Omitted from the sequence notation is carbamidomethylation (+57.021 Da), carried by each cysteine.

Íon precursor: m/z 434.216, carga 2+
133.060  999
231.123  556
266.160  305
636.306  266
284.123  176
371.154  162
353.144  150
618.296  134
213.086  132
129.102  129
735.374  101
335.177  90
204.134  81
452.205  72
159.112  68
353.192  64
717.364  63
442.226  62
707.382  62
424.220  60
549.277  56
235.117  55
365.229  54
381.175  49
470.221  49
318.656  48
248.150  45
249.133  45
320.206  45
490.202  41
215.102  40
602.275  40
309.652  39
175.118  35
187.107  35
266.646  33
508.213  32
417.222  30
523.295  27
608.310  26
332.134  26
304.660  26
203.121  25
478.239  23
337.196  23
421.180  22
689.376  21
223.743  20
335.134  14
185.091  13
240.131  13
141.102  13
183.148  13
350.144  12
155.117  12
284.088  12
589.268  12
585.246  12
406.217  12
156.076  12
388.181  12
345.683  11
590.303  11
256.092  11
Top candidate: KHPDASVN (0.98)
Modifications: none
Chemical formula: C36H58N12O13
Monoisotopic mass: 866.4246 Da
Backbone bonds with an ion: 5 of 7
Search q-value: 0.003
Measured neutral mass: 866.417 Da
Specificity: one end was not made by the enzyme
Order not fixed by the main ion series: K1-H2, P3-D4
Fragment annotation: 133.060: y1 | 159.112: SV-28 internal | 185.091: PD-28 internal | 187.107: SV internal | 213.086: PD internal | 215.102: y2-17 | 235.117: HP internal | 248.150: b2-18 | 249.133: b2-17 | 266.160: b2 | 284.123: PDA internal | 309.652: b6-18^2 | 318.656: b6^2 | 350.144: HPD internal | 371.154: PDAS internal | 421.180: HPDA internal | 470.221: PDASV internal | 478.239: b4 | 549.277: b5 | 585.246: y6-17 | 602.275: y6 | 608.310: a6 | 618.296: b6-18 | 636.306: b6 | 707.382: a7 | 717.364: b7-18 | 735.374: b7

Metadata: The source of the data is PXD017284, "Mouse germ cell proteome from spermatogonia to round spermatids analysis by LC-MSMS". Species of origin: Mus musculus. Protein cleavage by trypsin. Tandem mass spectra were obtained on Q Exactive HF by means of HCD fragmentation.